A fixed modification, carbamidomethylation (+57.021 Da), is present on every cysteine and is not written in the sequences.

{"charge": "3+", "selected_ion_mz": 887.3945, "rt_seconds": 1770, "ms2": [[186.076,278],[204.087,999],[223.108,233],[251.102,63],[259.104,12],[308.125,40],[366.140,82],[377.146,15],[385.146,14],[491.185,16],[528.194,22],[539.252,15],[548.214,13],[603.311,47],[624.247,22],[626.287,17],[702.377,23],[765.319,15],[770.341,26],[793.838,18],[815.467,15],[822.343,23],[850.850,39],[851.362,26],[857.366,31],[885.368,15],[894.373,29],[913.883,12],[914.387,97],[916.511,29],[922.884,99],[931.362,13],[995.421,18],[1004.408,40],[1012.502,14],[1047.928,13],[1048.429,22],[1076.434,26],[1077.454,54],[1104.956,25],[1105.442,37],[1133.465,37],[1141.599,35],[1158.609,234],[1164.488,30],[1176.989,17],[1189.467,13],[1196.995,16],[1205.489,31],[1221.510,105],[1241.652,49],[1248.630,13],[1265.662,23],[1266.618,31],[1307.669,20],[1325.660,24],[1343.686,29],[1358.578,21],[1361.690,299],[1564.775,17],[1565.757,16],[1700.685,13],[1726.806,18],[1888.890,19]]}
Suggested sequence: N(HexNAc5Hex3)QTLVQDNVK
Estimated confidence: fairly high
Other possibilities: -
Modifications: an N-glycan of composition HexNAc5Hex3 on N1
Organism: Mus musculus
Residues whose order the peaks leave open: N1-Q2, Q6-V9
Assigned peaks:
186.076	HexNAc-H2O oxonium
204.087	HexNAc oxonium
366.140	HexHexNAc oxonium
528.194	Hex2HexNAc oxonium
603.311	y5
702.377	y6
815.467	y7
916.511	y8
1012.502	b9
1158.609	Y0
1361.690	Y1
1564.775	Y2
1726.806	Y3
1888.890	Y4

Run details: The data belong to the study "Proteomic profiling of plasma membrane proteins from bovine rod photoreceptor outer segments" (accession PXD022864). Species in the dataset: Bos taurus and Mus musculus. Experimental condition: material: retina serial section; section number: 2. The protease used was trypsin. The measurements used Q Exactive HF as the mass spectrometer and HCD for fragmentation.